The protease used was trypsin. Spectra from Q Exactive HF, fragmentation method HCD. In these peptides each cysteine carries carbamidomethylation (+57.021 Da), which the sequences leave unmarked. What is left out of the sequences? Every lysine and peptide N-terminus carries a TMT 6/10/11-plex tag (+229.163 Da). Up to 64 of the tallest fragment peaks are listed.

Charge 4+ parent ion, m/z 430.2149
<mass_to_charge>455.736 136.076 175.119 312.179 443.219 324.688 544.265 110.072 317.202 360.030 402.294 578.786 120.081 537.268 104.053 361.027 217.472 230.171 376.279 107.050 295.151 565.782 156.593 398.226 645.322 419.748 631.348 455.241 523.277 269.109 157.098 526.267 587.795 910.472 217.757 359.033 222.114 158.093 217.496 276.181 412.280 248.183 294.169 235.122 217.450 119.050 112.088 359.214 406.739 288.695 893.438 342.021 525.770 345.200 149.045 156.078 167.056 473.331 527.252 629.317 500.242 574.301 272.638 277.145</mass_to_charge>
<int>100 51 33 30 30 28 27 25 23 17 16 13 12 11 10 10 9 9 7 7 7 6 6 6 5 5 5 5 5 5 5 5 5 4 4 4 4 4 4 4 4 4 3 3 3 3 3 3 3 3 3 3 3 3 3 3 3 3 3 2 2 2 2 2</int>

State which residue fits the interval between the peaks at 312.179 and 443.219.
That is a gap of 131.040, so it matches methionine (M) (residue mass 131.040).

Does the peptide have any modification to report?
None to report.

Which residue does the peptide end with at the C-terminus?
R = arginine.

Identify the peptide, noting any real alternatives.
RFDFDYTTMHR
Chance of being right: 0.99

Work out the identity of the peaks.
M immonium	104.05
H immonium	110.07
R-NH3 immonium	112.09
F immonium	120.08
Y immonium	136.08
y_2²⁺	156.59
y_1-NH3	158.09
y_1	175.12
y_3²⁺	222.11
tag ion	230.17
int MH	269.11
y_4²⁺	272.64
y_2-H2O	294.17
y_2-NH3	295.15
y_2	312.18
b_3²⁺	324.69
b_4²⁺	398.23
y_3	443.22
b_5²⁺	455.74
b_6²⁺	537.27
y_4	544.27
b_7-H2O²⁺	578.79
b_7²⁺	587.80
b_8-H2O²⁺	629.32
b_3-NH3	631.35
y_5	645.32
b_5-NH3	893.44
b_5	910.47

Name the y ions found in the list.
y1, y2, y3, y4 and y5.

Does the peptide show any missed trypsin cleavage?
Yes; the enzyme missed 1, after R1.

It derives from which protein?
Ubiquitin carboxyl-terminal hydrolase 47 (Usp47, A0A8I6A571), residues 392 to 402 (other genes whose proteins hold it: 1).

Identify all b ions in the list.
b3, b4, b5, b6 and b7.